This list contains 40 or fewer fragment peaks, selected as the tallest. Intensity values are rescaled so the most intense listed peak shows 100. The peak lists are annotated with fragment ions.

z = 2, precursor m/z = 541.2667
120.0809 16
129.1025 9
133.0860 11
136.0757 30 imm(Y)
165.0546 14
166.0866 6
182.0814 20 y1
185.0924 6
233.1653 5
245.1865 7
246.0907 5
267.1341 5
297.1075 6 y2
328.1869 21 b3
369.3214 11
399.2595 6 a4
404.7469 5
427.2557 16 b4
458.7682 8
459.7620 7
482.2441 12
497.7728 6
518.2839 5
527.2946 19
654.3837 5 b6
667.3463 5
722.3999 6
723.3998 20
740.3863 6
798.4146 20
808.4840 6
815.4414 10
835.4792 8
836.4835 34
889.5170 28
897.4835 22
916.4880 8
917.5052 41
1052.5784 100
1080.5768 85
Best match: IVDVINMDY
Probability correct: 90%
Monoisotopic mass: 1080.5161 Da | Explained intensity: 16% | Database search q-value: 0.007 | Source protein: Deoxynucleoside triphosphate triphosphohydrolase SAMHD1 (SAMHD1, Q9Y3Z3) | Organism: Homo sapiens

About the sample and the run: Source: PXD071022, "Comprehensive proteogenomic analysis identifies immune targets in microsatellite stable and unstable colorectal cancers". Sample source (organism): Homo sapiens. Conditions of this sample: material: primary tumor tissue (colon); clinical group: colorectal adenocarcinoma; extract: HLA class I peptides (W6/32 immunoprecipitation). The peptides went into the measurement without being digested by a protease. The instrument in this experiment was Orbitrap Ascend.